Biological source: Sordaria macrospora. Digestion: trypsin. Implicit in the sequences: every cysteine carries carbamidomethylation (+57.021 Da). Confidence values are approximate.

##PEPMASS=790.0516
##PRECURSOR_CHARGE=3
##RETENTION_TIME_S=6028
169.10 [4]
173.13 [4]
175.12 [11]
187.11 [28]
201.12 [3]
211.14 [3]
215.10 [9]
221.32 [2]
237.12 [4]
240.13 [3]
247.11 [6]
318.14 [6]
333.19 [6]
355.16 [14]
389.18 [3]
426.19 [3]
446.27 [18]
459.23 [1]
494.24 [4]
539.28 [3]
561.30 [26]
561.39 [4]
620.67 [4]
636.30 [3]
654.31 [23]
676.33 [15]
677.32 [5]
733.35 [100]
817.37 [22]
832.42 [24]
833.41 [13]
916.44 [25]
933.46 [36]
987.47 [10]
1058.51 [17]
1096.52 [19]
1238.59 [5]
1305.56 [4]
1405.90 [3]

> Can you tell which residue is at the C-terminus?
Arginine, R.

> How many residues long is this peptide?
A total of 23 residues.

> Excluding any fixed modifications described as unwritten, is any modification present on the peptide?
Yes, it is modified: deamidation on N18.

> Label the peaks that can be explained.
| m/z | ion |
|---|---|
| 175.12 | y1 +R |
| 333.19 | y3 +SA |
| 446.27 | y4 +I |
| 561.30 | y5 +D |
| 676.33 | y6 +N[Deamidated] |
| 733.35 | y7 +G |
| 832.42 | y8 +V |
| 933.46 | y9 +T |
| 1096.52 | y10 +Y |
| 1238.59 | y12 +AA |
| 215.10 | b2 +DV |
| 916.44 | y9-NH3 |
| 187.11 | a2 |
| 169.10 | int. PA |
| 173.13 | int. TV-CO |
| 201.12 | int. TV |
| 240.13 | int. PAA |
| 355.16 | int. PAAD |
| 426.19 | int. PAADA |
| 539.28 | int. PAADAL |

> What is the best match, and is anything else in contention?
DVPAADALDYVAAYTVGN[Deamidated]DISAR [0.99]

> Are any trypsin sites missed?
Missed cleavages: none.

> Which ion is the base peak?
The peak at m/z 733.35 belongs to y7, i.e. the last 7 residues (GNDISAR), charge 1+.

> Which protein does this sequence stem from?
Fumarylacetoacetase-like C-terminal domain-containing protein (SMACR_09574, A0A8S8ZB84), residues 148 to 170.

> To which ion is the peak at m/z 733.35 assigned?
m/z 733.35 corresponds to y7, i.e. the last 7 residues (GNDISAR), charge 1+.